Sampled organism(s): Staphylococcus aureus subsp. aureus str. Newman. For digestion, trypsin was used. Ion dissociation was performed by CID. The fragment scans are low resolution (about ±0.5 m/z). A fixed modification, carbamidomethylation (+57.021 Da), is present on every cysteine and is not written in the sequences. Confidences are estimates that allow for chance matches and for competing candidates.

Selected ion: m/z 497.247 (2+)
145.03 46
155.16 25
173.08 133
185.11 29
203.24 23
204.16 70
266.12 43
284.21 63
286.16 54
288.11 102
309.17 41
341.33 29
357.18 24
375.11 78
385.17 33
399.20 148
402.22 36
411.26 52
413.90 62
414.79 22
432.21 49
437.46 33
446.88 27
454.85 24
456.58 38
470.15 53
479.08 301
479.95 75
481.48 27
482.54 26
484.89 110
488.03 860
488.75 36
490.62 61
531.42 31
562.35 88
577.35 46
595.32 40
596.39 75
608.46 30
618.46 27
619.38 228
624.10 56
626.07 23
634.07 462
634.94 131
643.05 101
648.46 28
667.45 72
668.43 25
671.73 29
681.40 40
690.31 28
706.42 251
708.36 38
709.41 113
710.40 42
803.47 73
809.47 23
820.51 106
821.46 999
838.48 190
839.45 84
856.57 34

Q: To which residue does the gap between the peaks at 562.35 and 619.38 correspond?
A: The residue mass of glycine (G) is 57.02, which matches the gap of 57.03.

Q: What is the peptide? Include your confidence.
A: TADSGYLTR(+10) (0.99)

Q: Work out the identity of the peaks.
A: y1 185.11, y2 286.16, y3 399.20, y4 562.35, y5 619.38, y6 706.42, y7 821.46, b2 173.08, b3 288.11, b4 375.11, b5 432.21, b6 595.32, b7 708.36, b8 809.47, y7-H2O 803.47, b2-H2O 155.16, b4-H2O 357.18, b7-H2O 690.31, a2 145.03, precursor-H2O²⁺ 488.03

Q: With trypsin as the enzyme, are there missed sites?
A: None.

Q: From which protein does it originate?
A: DNA-directed RNA polymerase subunit beta' (rpoC, P0C1T4), residues 798 to 806; the same sequence is also encoded elsewhere (other genes: 1).